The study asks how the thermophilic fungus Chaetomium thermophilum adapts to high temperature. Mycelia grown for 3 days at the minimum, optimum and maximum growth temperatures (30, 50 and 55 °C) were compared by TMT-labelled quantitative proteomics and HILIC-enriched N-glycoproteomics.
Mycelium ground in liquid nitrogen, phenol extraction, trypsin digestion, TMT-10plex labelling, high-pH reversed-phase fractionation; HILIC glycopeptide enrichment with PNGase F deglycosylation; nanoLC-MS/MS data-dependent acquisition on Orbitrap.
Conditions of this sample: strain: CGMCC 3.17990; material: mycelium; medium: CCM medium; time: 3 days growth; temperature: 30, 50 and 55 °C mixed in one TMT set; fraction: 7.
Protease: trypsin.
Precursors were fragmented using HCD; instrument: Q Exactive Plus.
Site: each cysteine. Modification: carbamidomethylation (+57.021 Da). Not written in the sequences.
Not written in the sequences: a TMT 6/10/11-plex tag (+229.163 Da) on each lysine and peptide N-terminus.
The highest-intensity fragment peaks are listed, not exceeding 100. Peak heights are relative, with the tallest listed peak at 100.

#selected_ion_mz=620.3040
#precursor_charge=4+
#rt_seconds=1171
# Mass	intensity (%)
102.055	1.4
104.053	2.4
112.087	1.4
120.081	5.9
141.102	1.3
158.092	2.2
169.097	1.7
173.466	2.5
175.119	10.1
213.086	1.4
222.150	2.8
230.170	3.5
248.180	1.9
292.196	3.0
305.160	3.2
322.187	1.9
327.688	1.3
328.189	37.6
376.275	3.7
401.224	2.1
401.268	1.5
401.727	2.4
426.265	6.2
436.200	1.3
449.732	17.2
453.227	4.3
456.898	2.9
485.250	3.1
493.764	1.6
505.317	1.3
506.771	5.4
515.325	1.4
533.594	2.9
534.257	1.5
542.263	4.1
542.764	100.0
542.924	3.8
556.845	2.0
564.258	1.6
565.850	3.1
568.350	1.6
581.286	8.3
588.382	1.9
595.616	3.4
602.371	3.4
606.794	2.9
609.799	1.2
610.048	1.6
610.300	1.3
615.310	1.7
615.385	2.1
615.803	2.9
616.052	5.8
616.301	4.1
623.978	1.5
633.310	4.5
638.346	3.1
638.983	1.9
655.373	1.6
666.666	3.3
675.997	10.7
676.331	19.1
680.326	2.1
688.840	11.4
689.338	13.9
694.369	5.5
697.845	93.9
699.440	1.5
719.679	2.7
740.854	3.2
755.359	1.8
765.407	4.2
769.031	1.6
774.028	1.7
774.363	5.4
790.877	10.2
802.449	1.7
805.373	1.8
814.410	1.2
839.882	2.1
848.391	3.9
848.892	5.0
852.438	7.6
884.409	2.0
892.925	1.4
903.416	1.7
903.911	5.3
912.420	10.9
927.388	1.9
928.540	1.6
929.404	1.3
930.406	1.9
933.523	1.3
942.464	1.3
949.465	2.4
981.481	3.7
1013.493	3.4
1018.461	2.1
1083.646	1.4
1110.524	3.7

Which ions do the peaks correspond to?
175.119 y1 +R | 322.187 y2 +F | 453.227 y3 +M | 581.286 y4 +Q | 694.369 y5 +L | 765.407 y6 +A | 852.438 y7 +S | 981.481 y8 +E | 1110.524 y9 +E | 697.845 y11²⁺ +QR | 755.359 y12²⁺ +D | 790.877 y13²⁺ +A | 848.391 y14²⁺ +D | 912.420 y15²⁺ +Q | 1018.461 y17²⁺ +PD | 222.150 b2²⁺ +GR | 655.373 b4 +PD | 328.189 b4²⁺ | 449.732 b6²⁺ +QD | 485.250 b7²⁺ +A | 542.764 b8²⁺ +D | 606.794 b9²⁺ +Q | 456.898 b10³⁺ +R | 542.924 b12³⁺ +EE | 892.925 b14²⁺ +SA | 595.616 b14³⁺ | 949.465 b15²⁺ +L | 633.310 b15³⁺ | 1013.493 b16²⁺ +Q | 675.997 b16³⁺ | 719.679 b17³⁺ +M | 158.092 y1-NH3 | 305.160 y2-NH3 | 436.200 y3-NH3 | 564.258 y4-NH3 | 688.840 y11-H2O²⁺ | 689.338 y11-NH3²⁺ | 839.882 y14-NH3²⁺ | 903.416 y15-H2O²⁺ | 903.911 y15-NH3²⁺ | 426.265 b2-NH3 | 638.346 b4-NH3 | 676.331 b10-NH3²⁺ | 740.854 b11-NH3²⁺ | 805.373 b12-NH3²⁺ | 848.892 b13-NH3²⁺ | 884.409 b14-NH3²⁺ | 615.803 precursor-H2O⁴⁺ | 616.052 precursor-NH3⁴⁺ | 213.086 int(PD) | 102.055 immonium E | 104.053 immonium M | 112.087 immonium R-NH3 | 120.081 immonium F | 230.170 intact tag | 616.301 precursor-NH3⁴⁺ M+1

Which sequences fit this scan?
GRPDQDADQREESALQMFR [almost certain, 99%]

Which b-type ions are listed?
b2, b4, b6, b7, b8, b9, b10, b12, b14, b15, b16 and b17.

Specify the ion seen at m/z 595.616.
The signal at m/z 595.616 corresponds to b14³⁺, namely the first 14 residues (GRPDQDADQREESA), charge 3+.